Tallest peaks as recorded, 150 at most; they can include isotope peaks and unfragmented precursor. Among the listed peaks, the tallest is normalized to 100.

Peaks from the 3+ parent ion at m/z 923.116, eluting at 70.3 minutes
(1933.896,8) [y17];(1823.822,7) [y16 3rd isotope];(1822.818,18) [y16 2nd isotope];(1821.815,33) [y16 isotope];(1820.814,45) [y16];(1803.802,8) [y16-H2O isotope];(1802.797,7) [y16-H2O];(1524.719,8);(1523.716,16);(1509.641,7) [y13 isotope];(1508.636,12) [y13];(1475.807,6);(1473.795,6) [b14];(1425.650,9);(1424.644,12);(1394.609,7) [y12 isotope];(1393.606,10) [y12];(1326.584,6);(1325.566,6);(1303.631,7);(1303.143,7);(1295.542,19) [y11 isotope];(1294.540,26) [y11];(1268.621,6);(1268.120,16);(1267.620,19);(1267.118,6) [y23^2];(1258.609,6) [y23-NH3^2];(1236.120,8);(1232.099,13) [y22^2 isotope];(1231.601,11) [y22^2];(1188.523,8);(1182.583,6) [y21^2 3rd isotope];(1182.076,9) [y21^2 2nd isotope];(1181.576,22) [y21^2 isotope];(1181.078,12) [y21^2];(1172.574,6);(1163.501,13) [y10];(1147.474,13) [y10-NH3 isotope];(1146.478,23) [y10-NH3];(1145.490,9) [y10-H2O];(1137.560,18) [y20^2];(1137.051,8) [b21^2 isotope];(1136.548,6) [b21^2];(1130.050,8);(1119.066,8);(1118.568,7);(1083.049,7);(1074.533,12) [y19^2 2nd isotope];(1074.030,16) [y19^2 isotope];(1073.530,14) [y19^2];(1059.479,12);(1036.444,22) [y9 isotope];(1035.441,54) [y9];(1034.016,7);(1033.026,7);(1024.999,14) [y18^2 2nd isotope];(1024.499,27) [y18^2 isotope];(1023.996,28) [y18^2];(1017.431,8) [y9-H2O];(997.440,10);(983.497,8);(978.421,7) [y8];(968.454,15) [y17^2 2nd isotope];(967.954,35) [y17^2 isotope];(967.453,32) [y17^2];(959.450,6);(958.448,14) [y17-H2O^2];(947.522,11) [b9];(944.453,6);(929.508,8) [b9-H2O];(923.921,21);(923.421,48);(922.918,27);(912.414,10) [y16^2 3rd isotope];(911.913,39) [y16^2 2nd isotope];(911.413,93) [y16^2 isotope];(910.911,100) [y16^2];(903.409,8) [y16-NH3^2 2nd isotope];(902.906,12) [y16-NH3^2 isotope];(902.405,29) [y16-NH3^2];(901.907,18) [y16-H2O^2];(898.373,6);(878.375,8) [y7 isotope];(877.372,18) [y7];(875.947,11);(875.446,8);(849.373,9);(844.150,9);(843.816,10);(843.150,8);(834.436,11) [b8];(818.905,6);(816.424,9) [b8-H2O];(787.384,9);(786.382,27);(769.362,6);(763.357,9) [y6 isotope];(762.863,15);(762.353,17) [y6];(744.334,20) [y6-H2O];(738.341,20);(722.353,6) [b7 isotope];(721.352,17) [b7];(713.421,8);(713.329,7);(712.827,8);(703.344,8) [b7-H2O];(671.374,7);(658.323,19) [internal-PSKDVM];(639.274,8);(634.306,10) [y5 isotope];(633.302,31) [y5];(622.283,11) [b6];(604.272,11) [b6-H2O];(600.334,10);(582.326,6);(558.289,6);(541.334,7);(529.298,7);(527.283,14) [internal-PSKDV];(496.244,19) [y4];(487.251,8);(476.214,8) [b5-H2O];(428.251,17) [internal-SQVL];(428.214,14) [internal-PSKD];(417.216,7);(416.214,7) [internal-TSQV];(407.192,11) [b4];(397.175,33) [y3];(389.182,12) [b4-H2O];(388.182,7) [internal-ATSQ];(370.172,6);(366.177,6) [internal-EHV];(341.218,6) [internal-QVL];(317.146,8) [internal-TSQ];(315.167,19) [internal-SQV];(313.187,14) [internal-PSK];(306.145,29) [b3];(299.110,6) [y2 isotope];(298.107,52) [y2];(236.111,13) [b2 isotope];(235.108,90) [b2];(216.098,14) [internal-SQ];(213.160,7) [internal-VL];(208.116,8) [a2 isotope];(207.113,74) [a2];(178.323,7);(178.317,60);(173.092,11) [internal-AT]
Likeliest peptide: YAATSQVLLPSKDVMQGTDEHVVC[+47.9847]K
Confidence: 90%
Lower-ranked matches: nothing close
Mods: trioxidation on C24
Theoretical neutral mass: 2766.3204 Da
Cleavages seen: 20 of 24
From protein: Immunoglobulin heavy constant mu (IGHM, P01871)
Protein positions: 65-89
Observed mass: 2766.326 Da
Order not fixed by the main ion series: Y1-A2, P10-K12, C24-K25

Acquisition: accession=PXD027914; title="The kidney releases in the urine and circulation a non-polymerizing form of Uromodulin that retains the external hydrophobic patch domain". The specimen is from Homo sapiens. Recorded for this sample: method: Orbitrap Fusion Lumos, trypsin digest, EThcD. The protease here was trypsin. Precursor fragmentation: HCD.